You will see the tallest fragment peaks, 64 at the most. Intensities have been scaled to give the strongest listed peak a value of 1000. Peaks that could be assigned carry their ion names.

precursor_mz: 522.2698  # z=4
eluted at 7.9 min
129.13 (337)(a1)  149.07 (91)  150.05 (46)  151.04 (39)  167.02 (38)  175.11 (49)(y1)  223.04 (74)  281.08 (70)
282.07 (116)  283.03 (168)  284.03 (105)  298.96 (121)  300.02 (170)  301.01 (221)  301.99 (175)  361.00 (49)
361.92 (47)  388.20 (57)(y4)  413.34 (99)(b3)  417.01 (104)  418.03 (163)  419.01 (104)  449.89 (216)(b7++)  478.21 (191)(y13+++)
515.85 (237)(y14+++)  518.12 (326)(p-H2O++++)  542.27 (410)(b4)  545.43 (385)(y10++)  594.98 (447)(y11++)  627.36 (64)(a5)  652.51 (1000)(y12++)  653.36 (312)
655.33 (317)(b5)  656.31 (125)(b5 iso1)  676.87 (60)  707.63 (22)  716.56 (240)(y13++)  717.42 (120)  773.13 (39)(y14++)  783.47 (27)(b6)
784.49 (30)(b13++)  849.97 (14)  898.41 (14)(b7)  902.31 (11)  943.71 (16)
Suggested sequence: RQQELKDVGNRDQMAAAR
ID confidence: near certain, 99%
Mods: none; Formula: C83H144N32O29S; Matched intensity: 65%; Source protein: Catenin alpha-1 (Ctnna1, P26231); Position in protein: 194-211; Observed mass: 2085.050 Da; Order not fixed by the main ion series: R1-Q3, G9-Q13

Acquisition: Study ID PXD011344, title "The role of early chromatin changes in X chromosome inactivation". Material from Mus musculus was analysed. Recorded for this sample: strain: TX1072 female embryonic stem cell line or derived clone; material: embryonic stem cell nuclear extract; extract: anti-FLAG immunoprecipitation, on-bead digest. The peptides result from digestion with trypsin. Spectra from Orbitrap Fusion, fragmentation method HCD. Expect fragment mass errors of up to 0.5 m/z.